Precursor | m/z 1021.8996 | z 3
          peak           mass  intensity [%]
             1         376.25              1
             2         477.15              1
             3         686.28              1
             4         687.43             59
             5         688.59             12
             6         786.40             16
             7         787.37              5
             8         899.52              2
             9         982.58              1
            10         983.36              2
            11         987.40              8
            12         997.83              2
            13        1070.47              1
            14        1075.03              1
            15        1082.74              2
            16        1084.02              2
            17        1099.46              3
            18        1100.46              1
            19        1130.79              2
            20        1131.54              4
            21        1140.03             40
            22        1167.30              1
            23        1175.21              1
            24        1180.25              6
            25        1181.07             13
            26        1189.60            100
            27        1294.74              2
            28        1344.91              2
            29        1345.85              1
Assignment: DVEVLEGK[+229.1629]PIYVDC[+57.0215]FGNLVPLTK[+229.1629] 0.90
Chemical formula: C135[13C]8H229N29[15N]2O40S; Calculated mass: 3062.6768 Da; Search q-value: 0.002; From protein: Ankyrin-2 (Ank2, Q8C8R3); Residues: 1339-1361
Fragment assignments: y4 = 687.43, y4 iso1 = 688.59, y5 = 786.40, b8 = 1099.46, b8 iso1 = 1100.46, b18^2 = 1140.03, b19-H2O^2 = 1180.25, y17-H2O^2 = 1181.07, b19^2 = 1189.60, b22^2 = 1344.91

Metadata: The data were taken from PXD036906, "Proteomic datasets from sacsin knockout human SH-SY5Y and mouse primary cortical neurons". Organism of origin: Mus musculus. The proteins were cleaved with trypsin. Ion dissociation was performed by CID. Fragment m/z values are accurate only to about 0.5.